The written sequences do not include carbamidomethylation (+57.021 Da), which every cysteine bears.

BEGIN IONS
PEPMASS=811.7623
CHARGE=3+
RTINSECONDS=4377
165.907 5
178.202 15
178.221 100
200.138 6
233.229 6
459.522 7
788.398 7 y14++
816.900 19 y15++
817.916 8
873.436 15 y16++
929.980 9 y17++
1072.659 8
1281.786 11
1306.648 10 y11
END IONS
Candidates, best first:
  LFNSLLLGPTASNNK(gg)TEGSSLR (prob. 0.60)
Precursor neutral mass: 2432.265 Da

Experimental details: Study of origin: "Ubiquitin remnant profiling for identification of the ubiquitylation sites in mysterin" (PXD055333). The sample was taken from Homo sapiens. The protease used was trypsin. Setup: Orbitrap Fusion Lumos, HCD.